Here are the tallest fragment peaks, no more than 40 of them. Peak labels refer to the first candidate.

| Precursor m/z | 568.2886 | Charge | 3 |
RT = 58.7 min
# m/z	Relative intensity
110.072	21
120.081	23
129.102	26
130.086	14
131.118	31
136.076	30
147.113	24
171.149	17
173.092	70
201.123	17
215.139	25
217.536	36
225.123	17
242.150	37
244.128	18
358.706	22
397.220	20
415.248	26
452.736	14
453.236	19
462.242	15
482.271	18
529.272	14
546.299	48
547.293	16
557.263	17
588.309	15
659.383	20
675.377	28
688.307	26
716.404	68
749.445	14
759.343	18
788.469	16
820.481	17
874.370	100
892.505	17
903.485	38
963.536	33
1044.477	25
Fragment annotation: y1 +K at 147.113, y4 +NER at 546.299, y5 +L at 659.383, y6 +G at 716.404, y6++ at 358.706, y7++ +L at 415.248, b5 at 557.263, b6 +M at 688.307, b7 +A at 759.343, b8 +D at 874.370, b10 +LG at 1044.477, y1-H2O at 129.102, y1-NH3 at 130.086, y4-NH3 at 529.272
Peptide candidates:
1. DADRVMADLGLNERK | very high
Modifications: none
Theoretical neutral mass: 1701.8468 Da
Precursor error: -1.7 ppm
Explained intensity: 42%
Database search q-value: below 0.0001
Protein match: Nesprin-1 (Syne1, Q6ZWR6)
Organism: Mus musculus

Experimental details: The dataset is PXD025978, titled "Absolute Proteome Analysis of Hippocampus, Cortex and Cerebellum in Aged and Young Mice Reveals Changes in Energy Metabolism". The sample under study is from Mus musculus. The proteins had been digested by trypsin. Measured on Q Exactive HF (HCD).